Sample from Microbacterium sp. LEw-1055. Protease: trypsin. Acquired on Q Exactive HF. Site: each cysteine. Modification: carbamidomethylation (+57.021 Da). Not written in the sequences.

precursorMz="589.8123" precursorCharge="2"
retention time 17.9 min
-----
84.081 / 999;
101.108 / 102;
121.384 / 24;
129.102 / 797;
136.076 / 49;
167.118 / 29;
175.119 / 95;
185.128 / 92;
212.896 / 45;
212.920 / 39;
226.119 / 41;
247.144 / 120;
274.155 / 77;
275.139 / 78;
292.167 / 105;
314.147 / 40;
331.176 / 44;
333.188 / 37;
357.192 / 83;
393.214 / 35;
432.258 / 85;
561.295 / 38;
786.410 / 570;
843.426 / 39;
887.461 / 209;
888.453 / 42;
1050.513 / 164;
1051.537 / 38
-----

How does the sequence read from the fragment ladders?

The neutral mass is 1177.610 Da for the 2+ precursor at m/z 589.8123.

y series, read from the C-terminus, beginning at water plus a proton (19.018):
y1 175.119: +156.101 = R
y3 333.188: +158.069 = perhaps A + S, or G + T (order unknown)
y4 432.258: +99.070 = V
y5 561.295: +129.037 = E
y7 786.410: +225.115 = perhaps P + Q (order unknown)
y8 887.461: +101.051 = T
y9 1050.513: +163.052 = Y
From the final y ion to the whole peptide (MH+): 128.10 = K

The b ions, taken from the N-terminus, build up from a proton (1.007):
b2 292.167: +291.160 = perhaps K + Y (order unknown)
b3 393.214: +101.047 = T

So far the sequence reads KYT[gap 225.115]EV[gap 158.069]R, with masses in place of the unread parts.

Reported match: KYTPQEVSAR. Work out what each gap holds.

225.115 = PQ (calculated 225.111)
158.069 = SA (calculated 158.069)
The whole peptide comes to 1177.609 Da, against 1177.610 measured.

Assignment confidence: 99%
Fragment matches: immonium K-NH3 at 84.081 | a1 at 101.108 | immonium Y at 136.076 | y1 at 175.119 | b2-H2O at 274.155 | b2-NH3 at 275.139 | b2 at 292.167 | y3 at 333.188 | b3 at 393.214 | y4 at 432.258 | y5 at 561.295 | y7 at 786.410 | y8 at 887.461 | y9 at 1050.513